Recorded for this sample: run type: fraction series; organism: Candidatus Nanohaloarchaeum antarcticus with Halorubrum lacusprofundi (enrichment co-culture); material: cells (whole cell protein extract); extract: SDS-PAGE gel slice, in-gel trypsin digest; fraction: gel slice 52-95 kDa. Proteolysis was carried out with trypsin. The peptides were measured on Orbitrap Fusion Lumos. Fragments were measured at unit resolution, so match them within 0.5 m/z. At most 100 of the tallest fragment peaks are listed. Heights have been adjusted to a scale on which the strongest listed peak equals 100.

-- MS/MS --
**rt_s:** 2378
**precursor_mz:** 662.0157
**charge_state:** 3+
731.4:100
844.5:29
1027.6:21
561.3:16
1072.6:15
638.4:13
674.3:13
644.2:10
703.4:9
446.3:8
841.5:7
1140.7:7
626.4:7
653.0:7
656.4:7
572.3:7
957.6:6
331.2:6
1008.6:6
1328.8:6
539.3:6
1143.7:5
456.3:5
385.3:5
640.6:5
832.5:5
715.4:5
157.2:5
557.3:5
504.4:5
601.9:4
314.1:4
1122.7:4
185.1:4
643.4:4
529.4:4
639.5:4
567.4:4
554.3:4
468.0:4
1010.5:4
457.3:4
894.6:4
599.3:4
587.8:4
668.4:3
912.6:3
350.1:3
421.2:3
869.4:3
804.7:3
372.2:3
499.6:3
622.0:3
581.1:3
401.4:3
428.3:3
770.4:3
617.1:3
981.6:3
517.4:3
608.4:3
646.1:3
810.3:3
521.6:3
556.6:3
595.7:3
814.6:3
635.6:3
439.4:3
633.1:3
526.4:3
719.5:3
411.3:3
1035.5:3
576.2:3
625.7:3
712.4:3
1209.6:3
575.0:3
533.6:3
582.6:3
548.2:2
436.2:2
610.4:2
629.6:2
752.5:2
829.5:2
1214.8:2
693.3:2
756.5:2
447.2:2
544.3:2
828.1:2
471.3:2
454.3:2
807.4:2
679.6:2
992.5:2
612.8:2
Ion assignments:
mz,ion
331.2,y(3)
446.3,y(4)
561.3,y(5)
674.3,y(6)
731.4,y(7)
844.5,y(8)
957.6,y(9)
1072.6,y(10)
1143.7,y(11)
572.3,y(11)(2+)
1328.8,y(13)
185.1,b(2)
385.3,b(4)
456.3,b(5)
557.3,b(6)
770.4,b(8)
841.5,b(9)
912.6,b(10)
1027.6,b(11)
1140.7,b(12)
544.3,y(5)-NH3
539.3,b(6)-H2O
638.4,b(7)-H2O
752.5,b(8)-H2O
1122.7,b(12)-H2O
703.4,b(15)-H2O(2+)
447.2,y(4) 13C
639.5,b(7)-H2O 13C
Possible sequences:
1. ALEAATVNAADLLGLDDVGR: 99%
PTMs: none
Matched intensity: 56%
Bond coverage: 15 of 19
Measured neutral mass: 1983.025 Da